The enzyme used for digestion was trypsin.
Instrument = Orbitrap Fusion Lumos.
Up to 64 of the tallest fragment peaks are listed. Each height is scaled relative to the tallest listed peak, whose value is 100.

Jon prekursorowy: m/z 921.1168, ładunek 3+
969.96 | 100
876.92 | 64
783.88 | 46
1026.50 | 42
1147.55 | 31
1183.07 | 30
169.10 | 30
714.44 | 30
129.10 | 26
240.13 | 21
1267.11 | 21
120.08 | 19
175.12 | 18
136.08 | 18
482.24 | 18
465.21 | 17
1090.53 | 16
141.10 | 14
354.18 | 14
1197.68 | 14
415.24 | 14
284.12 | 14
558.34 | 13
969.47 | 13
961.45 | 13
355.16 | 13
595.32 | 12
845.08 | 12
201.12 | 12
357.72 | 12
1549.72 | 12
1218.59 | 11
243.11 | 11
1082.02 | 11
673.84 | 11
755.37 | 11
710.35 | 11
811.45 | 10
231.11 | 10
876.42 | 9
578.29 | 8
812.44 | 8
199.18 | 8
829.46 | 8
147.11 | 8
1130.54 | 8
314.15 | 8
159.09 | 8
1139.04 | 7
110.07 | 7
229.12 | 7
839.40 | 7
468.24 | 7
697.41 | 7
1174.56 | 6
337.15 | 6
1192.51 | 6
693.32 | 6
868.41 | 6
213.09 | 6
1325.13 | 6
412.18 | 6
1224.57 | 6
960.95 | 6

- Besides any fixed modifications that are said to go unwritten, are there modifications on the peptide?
  Yes, it carries deamidation on N18.

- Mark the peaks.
  imm. Y = 136.08 | PA-CO internal = 141.10 | imm. W = 159.09 | PA internal = 169.10 | y1 = 175.12 | a2 = 201.12 | DP internal = 213.09 | b2 = 229.12 | PAA internal = 240.13 | NQ internal = 243.11 | DPA internal = 284.12 | ANQ internal = 314.15 | PAAN internal = 354.18 | DPAA internal = 355.16 | y7^2+ = 357.72 | y8^2+ = 415.24 | b5 = 468.24 | PAANQ internal = 482.24 | y6 = 558.34 | PAANQI internal = 595.32 | y13^2+ = 673.84 | b7-NH3 = 693.32 | y7-NH3 = 697.41 | b7 = 710.35 | y7 = 714.44 | y14^2+ = 755.37 | y15^2+ = 783.88 | y8-NH3 = 812.44 | y8 = 829.46 | y23^3+ = 845.08 | y16-NH3^2+ = 868.41 | y16^2+ = 876.92 | y17-H2O^2+ = 960.95 | y17-NH3^2+ = 961.45 | y17^2+ = 969.96 | y18^2+ = 1026.50 | y19-NH3^2+ = 1082.02 | y19^2+ = 1090.53 | y20-NH3^2+ = 1139.04 | y20^2+ = 1147.55 | y21-NH3^2+ = 1174.56 | y21^2+ = 1183.07 | y22^2+ = 1218.59 | y23^2+ = 1267.11 | y15-NH3 = 1549.72

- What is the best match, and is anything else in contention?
  IDPAANQIWWGYGTETEN[+0.9840]RGGLGVR
Assignment confidence: 0.99